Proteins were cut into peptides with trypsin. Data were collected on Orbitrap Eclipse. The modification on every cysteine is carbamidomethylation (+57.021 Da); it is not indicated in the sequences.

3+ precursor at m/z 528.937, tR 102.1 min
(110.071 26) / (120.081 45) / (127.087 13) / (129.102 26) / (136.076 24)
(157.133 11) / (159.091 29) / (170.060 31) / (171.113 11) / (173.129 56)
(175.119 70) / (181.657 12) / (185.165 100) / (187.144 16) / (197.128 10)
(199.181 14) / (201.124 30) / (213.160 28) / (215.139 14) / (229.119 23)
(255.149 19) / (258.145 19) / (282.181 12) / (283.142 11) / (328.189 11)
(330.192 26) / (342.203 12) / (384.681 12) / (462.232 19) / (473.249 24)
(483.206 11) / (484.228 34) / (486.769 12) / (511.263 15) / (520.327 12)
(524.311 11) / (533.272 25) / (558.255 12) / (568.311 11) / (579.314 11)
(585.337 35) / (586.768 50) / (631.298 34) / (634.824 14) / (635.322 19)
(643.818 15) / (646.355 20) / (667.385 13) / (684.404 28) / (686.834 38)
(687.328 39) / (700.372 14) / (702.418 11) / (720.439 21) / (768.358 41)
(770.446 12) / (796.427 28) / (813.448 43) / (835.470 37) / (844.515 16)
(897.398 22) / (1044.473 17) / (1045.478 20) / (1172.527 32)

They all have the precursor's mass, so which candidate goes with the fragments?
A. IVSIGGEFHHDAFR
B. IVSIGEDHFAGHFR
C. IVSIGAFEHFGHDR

C, IVSIGAFEHFGHDR. Totals of matched b and y ions: 6 for A, 6 for B and 12 for C.

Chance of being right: 99%
Labelled peaks: 110.071 = H immonium; 120.081 = F immonium; 175.119 = y1; 185.165 = a2; 213.160 = b2; 258.145 = internal SIG; 282.181 = b3-H2O; 384.681 = y6 2+; 484.228 = y4; 558.255 = y9 2+; 586.768 = y10 2+; 631.298 = y5; 686.834 = y12 2+; 768.358 = y6; 897.398 = y7; 1044.473 = y8; 1045.478 = y8 isotope; 1172.527 = y10